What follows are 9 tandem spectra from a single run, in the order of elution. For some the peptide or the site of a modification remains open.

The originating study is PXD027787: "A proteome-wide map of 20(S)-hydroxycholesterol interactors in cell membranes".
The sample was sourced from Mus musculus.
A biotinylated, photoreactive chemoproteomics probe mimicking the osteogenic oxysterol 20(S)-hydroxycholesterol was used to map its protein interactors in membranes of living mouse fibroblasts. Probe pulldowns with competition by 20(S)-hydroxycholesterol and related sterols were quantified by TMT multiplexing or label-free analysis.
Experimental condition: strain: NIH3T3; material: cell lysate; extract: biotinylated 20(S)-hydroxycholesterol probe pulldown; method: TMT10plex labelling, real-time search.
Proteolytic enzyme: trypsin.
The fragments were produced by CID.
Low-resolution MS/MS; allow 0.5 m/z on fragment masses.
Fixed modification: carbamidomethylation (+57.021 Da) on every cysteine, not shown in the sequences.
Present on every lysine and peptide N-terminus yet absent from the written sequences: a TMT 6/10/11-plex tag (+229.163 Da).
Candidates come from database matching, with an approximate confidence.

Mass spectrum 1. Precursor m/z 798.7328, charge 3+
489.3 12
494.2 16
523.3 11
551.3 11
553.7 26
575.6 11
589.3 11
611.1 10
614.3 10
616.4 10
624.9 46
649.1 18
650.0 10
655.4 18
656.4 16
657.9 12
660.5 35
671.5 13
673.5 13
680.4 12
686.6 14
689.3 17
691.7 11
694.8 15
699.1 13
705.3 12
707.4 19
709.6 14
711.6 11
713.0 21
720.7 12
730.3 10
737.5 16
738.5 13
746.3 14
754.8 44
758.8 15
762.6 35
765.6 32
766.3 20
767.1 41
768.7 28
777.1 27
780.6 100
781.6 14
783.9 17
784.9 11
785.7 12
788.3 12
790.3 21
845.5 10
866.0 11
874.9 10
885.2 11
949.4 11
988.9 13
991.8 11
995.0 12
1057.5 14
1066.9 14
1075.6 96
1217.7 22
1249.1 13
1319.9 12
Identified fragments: [(624.9, "b14++"), (660.5, "b15++"), (680.4, "y14++"), (705.3, "y6"), (845.5, "b19++"), (1075.6, "y10"), (1217.7, "y12"), (1319.9, "b15")]
Top candidate: AAAAAAPAGGPAAAAPSGENEAESR [0.90]
PTMs: only the fixed ones; Elemental formula: C96[13C]4H161N30[15N]O37; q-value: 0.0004; Organism: Mus musculus; Order not shown by the fragments: A1-P11, P16-E19, N20-R25

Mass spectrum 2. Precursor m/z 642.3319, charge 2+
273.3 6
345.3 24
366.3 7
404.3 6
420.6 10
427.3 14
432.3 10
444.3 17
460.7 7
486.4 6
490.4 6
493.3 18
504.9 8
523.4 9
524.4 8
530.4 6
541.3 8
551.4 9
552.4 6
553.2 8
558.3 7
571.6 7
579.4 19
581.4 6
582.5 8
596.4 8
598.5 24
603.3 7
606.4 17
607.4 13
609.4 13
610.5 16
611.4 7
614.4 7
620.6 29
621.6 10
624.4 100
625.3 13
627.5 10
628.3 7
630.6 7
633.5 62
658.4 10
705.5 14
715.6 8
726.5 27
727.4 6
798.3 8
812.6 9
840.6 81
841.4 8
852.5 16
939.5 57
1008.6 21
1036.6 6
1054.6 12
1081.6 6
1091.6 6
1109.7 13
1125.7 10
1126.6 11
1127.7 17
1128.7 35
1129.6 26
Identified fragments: [(345.3, "b1"), (404.3, "a2"), (432.3, "b2"), (444.3, "y4"), (541.3, "y5-NH3"), (551.4, "a3"), (558.3, "y5"), (579.4, "b3"), (633.5, "p-H2O++"), (705.5, "y6"), (726.5, "b4"), (727.4, "b4 isotope"), (840.6, "b5"), (841.4, "b5 isotope"), (852.5, "y7"), (939.5, "y8"), (1008.6, "b7"), (1081.6, "a8"), (1091.6, "b8-H2O"), (1109.7, "b8")]
Top candidate: DSFFNPATR [0.99]
PTMs: only the fixed ones; Elemental formula: C55[13C]4H87N14[15N]O17; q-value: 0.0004; Organism: Mus musculus; Order not shown by the fragments: P6-A7

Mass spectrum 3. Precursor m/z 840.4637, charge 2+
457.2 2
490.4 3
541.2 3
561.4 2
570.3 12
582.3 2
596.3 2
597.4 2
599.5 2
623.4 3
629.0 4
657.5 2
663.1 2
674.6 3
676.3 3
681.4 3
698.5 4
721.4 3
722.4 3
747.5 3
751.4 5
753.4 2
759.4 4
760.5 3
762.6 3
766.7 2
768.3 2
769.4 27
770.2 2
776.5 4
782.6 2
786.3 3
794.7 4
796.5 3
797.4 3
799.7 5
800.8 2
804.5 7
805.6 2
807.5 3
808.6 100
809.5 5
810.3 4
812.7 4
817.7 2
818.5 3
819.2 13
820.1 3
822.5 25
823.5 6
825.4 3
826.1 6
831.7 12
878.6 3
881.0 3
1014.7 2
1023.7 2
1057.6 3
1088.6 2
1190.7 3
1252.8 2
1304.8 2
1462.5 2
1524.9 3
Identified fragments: [(490.4, "y2"), (561.4, "y3"), (657.5, "b4"), (747.5, "y4"), (804.5, "b5"), (805.6, "b5 isotope"), (831.7, "p-H2O++"), (1190.7, "b8"), (1304.8, "b9")]
Top candidate: VSQLM(+15.99)EWANK [0.90]
PTMs: oxidation on M5; Elemental formula: C69[13C]8H124N16[15N]2O21S; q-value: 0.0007; Organism: Mus musculus; Order not shown by the fragments: V1-L4

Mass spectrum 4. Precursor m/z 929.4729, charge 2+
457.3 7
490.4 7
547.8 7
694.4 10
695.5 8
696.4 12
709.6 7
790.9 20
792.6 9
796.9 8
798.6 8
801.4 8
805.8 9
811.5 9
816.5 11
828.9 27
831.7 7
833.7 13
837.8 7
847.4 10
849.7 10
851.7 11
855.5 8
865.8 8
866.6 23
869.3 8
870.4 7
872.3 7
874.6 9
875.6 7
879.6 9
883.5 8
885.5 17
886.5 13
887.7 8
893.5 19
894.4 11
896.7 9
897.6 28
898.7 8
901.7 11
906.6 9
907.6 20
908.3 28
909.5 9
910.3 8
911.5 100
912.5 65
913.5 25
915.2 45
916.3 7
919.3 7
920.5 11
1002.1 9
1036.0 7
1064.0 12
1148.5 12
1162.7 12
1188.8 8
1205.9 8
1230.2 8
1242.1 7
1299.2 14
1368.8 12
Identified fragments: [(490.4, "y4"), (696.4, "b4"), (906.6, "b6"), (920.5, "p-H2O++"), (1162.7, "y10"), (1368.8, "b10")]
Top candidate: FAFTPIYSPDMPSR [0.60]; none of these [0.40]

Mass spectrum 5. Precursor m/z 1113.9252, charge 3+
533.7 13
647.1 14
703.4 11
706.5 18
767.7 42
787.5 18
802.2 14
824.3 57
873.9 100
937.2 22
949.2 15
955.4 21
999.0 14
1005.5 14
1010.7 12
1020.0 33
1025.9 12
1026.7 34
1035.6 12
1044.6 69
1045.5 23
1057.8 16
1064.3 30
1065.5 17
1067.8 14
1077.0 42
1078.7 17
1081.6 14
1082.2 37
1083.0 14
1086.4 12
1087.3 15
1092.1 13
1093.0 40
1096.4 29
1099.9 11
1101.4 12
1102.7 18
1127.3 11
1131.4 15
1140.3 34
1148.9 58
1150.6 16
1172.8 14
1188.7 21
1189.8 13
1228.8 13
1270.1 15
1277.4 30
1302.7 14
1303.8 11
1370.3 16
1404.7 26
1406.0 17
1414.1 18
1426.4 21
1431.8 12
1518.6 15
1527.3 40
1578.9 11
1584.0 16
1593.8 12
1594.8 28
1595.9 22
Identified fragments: [(533.7, "b5++"), (647.1, "b7++"), (703.4, "b8++"), (767.7, "b9++"), (787.5, "y7"), (824.3, "b10++"), (873.9, "b11++"), (955.4, "b12++"), (1010.7, "b13-H2O++"), (1020.0, "b13++"), (1044.6, "y9"), (1045.5, "y9 isotope"), (1067.8, "b14-H2O++"), (1077.0, "b14++"), (1096.4, "b15-H2O++"), (1148.9, "b16++"), (1188.7, "y11"), (1189.8, "y11 isotope"), (1277.4, "b18++"), (1302.7, "y12"), (1303.8, "y12 isotope"), (1406.0, "b8"), (1431.8, "y13"), (1594.8, "y14"), (1595.9, "y14 isotope")]
Top candidate: LSYKDQVLQLVYENGSPCPSLSDLR [0.99]
PTMs: only the fixed ones; Elemental formula: C142[13C]8H241N35[15N]2O46S; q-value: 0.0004; Organism: Mus musculus; Order not shown by the fragments: L1-D5, Q6-V7, G15-S16, P17-C18, P19-R25

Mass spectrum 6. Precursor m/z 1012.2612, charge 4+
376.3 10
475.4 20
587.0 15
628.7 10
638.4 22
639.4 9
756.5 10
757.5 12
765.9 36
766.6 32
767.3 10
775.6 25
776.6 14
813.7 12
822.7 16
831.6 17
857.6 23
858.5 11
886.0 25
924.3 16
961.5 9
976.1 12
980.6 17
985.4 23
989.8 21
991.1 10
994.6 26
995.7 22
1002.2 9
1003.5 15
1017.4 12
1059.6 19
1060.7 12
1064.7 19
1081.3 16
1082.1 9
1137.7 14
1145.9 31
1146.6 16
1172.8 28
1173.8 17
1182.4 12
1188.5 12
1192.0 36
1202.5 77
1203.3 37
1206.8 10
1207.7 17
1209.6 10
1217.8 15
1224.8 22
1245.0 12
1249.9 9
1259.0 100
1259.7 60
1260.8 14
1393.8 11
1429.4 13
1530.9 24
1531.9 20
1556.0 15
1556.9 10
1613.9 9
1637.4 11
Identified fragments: [(376.3, "y1"), (475.4, "y2"), (587.0, "y8++"), (638.4, "y3"), (639.4, "y3 isotope"), (757.5, "y4-H2O"), (765.9, "y11++"), (775.6, "y4"), (776.6, "y4 isotope"), (822.7, "y12++"), (857.6, "b6"), (858.5, "b6 isotope"), (924.3, "b14++"), (1017.4, "b15++"), (1059.6, "b8"), (1060.7, "b8 isotope"), (1081.3, "b16++"), (1145.9, "b17++"), (1172.8, "y8"), (1173.8, "y8 isotope"), (1202.5, "b18++"), (1206.8, "b9"), (1217.8, "y18++"), (1259.0, "b19++"), (1530.9, "y11"), (1531.9, "y11 isotope"), (1556.0, "b11"), (1556.9, "b11 isotope")]
Top candidate: AALEQDMAFWYGPHWQEIIPCTPATQHYVK [0.99]
PTMs: only the fixed ones; Elemental formula: C182[13C]8H275N43[15N]2O49S2; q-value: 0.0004; Organism: Mus musculus; Order not shown by the fragments: A1-D6, M7-A8, W10-Y11, P13-H14, P20-T22, P23-Q26

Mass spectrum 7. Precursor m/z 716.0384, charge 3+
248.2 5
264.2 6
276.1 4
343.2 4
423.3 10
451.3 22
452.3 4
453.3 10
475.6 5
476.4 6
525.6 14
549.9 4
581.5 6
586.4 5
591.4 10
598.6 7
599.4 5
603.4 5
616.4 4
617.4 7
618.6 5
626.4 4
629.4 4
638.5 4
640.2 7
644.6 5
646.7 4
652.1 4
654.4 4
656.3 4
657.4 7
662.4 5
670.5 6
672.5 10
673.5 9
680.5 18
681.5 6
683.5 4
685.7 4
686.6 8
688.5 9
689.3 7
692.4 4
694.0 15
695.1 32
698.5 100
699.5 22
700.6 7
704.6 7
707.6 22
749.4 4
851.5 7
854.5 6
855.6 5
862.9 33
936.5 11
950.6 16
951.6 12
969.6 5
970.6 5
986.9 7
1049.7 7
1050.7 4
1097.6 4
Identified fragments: [(276.1, "y2"), (423.3, "y3"), (525.6, "b7++"), (707.6, "y6"), (851.5, "b5"), (854.5, "y7"), (862.9, "b13++"), (950.6, "b6"), (951.6, "b6 isotope"), (969.6, "y8"), (1049.7, "b7"), (1050.7, "b7 isotope"), (1097.6, "y9")]
Top candidate: YEDTLVVQDFGNIFTR [0.99]
PTMs: only the fixed ones; Elemental formula: C95[13C]4H149N22[15N]O30; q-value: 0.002; Organism: Mus musculus; Order not shown by the fragments: Y1-L5, G11-I13, T15-R16

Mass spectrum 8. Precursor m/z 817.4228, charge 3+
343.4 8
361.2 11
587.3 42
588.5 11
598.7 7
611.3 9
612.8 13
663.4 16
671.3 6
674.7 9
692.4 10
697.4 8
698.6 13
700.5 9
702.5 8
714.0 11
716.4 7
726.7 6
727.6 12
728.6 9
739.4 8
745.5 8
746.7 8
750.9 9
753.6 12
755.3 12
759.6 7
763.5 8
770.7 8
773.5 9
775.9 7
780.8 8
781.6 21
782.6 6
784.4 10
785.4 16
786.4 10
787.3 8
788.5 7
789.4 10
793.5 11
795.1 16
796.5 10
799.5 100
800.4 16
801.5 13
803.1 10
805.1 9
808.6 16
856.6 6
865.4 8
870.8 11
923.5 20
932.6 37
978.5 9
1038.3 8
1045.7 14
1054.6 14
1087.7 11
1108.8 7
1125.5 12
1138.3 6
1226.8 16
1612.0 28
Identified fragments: [(343.4, "b1"), (361.2, "y2"), (587.3, "y4"), (588.5, "y4 isotope"), (612.8, "b8++"), (663.4, "b9++"), (671.3, "y15+++"), (702.5, "y5"), (793.5, "b11++"), (808.6, "b5-H2O"), (865.4, "y6"), (923.5, "b6-NH3 or b13-H2O++"), (932.6, "b13++"), (978.5, "y7"), (1045.7, "b15++ or y16-H2O++"), (1054.6, "y16++"), (1087.7, "b7"), (1125.5, "y8"), (1226.8, "y9")]
Top candidate: IPLLCNFHTFLYDPEWR [0.99]
PTMs: only the fixed ones; Elemental formula: C114[13C]4H169N26[15N]O28S; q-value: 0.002; Order not shown by the fragments: L3-F7, P14-E15, W16-R17

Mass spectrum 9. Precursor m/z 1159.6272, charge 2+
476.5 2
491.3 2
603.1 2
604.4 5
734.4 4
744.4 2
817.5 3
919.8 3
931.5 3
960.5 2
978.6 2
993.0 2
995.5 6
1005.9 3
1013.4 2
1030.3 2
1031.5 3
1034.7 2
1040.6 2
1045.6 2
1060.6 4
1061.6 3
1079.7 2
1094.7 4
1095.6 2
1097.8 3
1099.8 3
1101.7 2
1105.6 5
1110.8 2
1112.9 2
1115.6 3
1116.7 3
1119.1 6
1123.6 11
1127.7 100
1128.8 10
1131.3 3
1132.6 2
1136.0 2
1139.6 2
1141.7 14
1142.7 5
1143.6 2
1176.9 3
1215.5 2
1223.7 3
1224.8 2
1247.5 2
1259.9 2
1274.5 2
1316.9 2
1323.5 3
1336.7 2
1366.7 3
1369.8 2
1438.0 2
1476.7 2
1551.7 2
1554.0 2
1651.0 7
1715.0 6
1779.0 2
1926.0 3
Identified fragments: [(476.5, "b2"), (604.4, "b3"), (734.4, "y6"), (978.6, "b6-NH3"), (1094.7, "b7"), (1223.7, "b8"), (1323.5, "y11"), (1336.7, "b9"), (1715.0, "y14")]
Top candidate: VFQPFFVELTM(+15.99)PYSVIR [0.90]
PTMs: oxidation on M11; Elemental formula: C109[13C]4H169N22[15N]O27S; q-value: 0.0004; Organism: Bos taurus; Order not shown by the fragments: V1-F2, P4-F6, T10-M11, P12-R17